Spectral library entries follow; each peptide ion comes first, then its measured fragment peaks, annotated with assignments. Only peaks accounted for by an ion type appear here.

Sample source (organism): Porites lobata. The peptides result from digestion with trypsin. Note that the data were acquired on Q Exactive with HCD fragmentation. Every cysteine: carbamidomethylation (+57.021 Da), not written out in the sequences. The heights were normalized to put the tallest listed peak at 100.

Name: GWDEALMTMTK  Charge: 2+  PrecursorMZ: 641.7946
102.055|5 "immonium E"
129.102|18 "y1-H2O"
130.086|12 "y1-NH3"
147.113|29 "y1"
159.092|27 "immonium W"
216.113|100 "a2"
217.082|6 "int. DE-CO"
230.150|6 "y2-H2O"
233.095|6 "int. MT"
244.108|88 "b2"
245.077|20 "int. DE"
248.160|25 "y2"
274.118|13 "int. WD-CO"
302.113|15 "int. WD"
316.114|17 "int. DEA"
359.135|20 "b3"
379.201|17 "y3"
429.197|6 "int. DEAL"
480.248|35 "y4"
488.177|5 "b4"
611.289|26 "y5"
724.373|28 "y6"
795.410|26 "y7"
906.441|5 "y8-H2O"
924.451|19 "y8"
1021.463|5 "y9-H2O"
1039.478|48 "y9"
Reliability: firm, 99%

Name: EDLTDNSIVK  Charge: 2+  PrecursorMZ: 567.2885
84.045|7 "immonium E-H2O"
84.081|9 "immonium K-NH3"
86.097|100 "immonium L/I"
102.055|11 "a1"
129.102|10 "y1-H2O"
130.086|16 "y1-NH3"
147.113|24 "y1"
217.082|9 "a2"
227.066|17 "b2-H2O"
245.077|19 "b2"
246.181|15 "y2"
340.150|4 "b3-H2O"
441.197|7 "b4-H2O"
446.296|5 "y4"
560.343|10 "y5"
675.366|23 "y6"
776.414|31 "y7"
889.499|7 "y8"
Reliability: firm, 99%

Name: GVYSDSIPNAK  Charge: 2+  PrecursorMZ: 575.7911
84.081|5 "immonium K-NH3"
86.097|33 "immonium L/I"
129.102|49 "a2"
136.076|100 "immonium Y"
147.113|12 "y1"
157.097|17 "b2"
201.123|11 "y2-NH3"
212.103|4 "int. PN"
223.108|10 "int. YS-CO"
251.103|9 "int. YS"
320.160|5 "b3"
412.218|4 "y4-NH3"
429.246|53 "y4"
629.364|7 "y6"
744.389|12 "y7"
831.420|22 "y8"
994.479|5 "y9"
Reliability: firm, 99%

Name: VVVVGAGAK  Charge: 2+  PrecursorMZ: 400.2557
72.081|100 "immonium V"
84.081|17 "immonium K-NH3"
129.102|23 "y1-H2O"
130.086|10 "y1-NH3"
147.113|20 "y1"
171.149|69 "a2"
199.144|32 "b2"
201.123|5 "y2-NH3"
257.124|3 "int. GAGA"
275.171|6 "y3"
346.208|3 "y4"
403.230|11 "y5"
502.298|13 "y6"
601.367|27 "y7"
Reliability: good, 95%

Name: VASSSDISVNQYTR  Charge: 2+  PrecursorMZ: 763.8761
143.118|27 "a2"
147.076|2 "int. SS-CO"
157.061|5 "int. SS-H2O"
159.076|6 "int. AS"
171.113|44 "b2"
175.071|10 "int. SS"
175.119|8 "y1"
201.123|2 "int. IS"
240.134|7 "b3-H2O"
258.145|15 "b3"
276.166|8 "y2"
290.098|6 "int. SSD"
298.140|2 "int. SDI-H2O"
316.150|2 "int. SDI"
327.166|7 "b4-H2O"
345.176|1 "b4"
377.130|14 "int. SSSD"
414.198|2 "b5-H2O"
439.230|10 "y3"
529.227|8 "b6-H2O"
547.237|10 "b6"
567.289|9 "y4"
642.309|4 "b7-H2O"
669.816|2 "y12-H2O++"
681.331|41 "y5"
780.398|19 "y6"
850.400|2 "y7-NH3"
867.431|100 "y7"
980.514|32 "y8"
1095.542|24 "y9"
1182.575|22 "y10"
1252.576|2 "y11-NH3"
1269.604|17 "y11"
1339.622|1 "y12-NH3"
1356.642|16 "y12"
1427.669|2 "y13"
Reliability: firm, 99%

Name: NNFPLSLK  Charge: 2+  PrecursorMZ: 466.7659
70.066|11 "immonium P"
84.081|16 "immonium K-NH3"
86.097|100 "immonium L/I"
87.056|63 "a1"
120.081|21 "immonium F"
129.102|30 "y1-H2O"
130.086|22 "y1-NH3"
147.113|46 "y1"
173.128|7 "int. LS-CO"
201.098|11 "a2"
201.123|9 "int. LS"
212.066|42 "b2-NH3"
229.093|69 "b2"
260.197|22 "y2"
296.197|9 "int. LSL-H2O"
314.207|7 "int. LSL"
347.229|48 "y3"
359.174|5 "int. NFP"
442.302|6 "y4-H2O"
458.251|5 "precursor-NH3++"
460.313|66 "y4"
704.437|30 "y6"
818.477|5 "y7"
Reliability: firm, 99%